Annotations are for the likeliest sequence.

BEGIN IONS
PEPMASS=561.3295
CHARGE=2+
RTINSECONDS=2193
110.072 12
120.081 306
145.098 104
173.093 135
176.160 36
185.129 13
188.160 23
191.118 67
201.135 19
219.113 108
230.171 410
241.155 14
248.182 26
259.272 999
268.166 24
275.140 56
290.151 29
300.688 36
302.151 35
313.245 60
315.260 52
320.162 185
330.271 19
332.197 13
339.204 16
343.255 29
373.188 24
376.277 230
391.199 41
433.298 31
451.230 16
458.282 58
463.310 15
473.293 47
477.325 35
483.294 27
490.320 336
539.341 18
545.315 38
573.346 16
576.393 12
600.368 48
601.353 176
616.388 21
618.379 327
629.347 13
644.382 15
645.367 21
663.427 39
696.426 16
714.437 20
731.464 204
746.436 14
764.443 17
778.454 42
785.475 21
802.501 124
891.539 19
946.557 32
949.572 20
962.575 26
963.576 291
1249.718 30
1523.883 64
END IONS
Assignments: cleaved tag at 230.17 | y2 at 490.32 | y3 at 618.38 | imm F at 120.08 | y1 at 376.28 | y4 at 731.46 | b3 at 320.16 | y3-NH3 at 601.35 | b2 at 173.09 | y5 at 802.50 | internal-AF at 219.11 | a2 at 145.10 | internal-AF-CO at 191.12 | y3-H2O at 600.37 | y2-NH3 at 473.29 | b4 at 391.20 | b3-H2O at 302.15 | internal-AFA at 290.15 | b4-H2O at 373.19 | y5-NH3 at 785.48 | y6 at 949.57 | y4-NH3 at 714.44 | internal-AL at 185.13 | internal-FAL at 332.20
Candidates, best first: {"TAFALQNK(tmt)": "almost certain, 99%"}
Modifications: a TMT 6/10/11-plex tag on K8; Monoisotopic mass: 1120.6443 Da; Explained intensity: 56%; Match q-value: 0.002; Organism: Bacillus subtilis; Precursor neutral mass: 1120.644 Da

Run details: The sample is from Bacillus subtilis PY79. Sample conditions: strain: PY79; material: mature spores; extract: high pH reversed-phase peptide fraction; fraction: 4. Proteins were digested with trypsin. What were the spectra measured on? Orbitrap Fusion.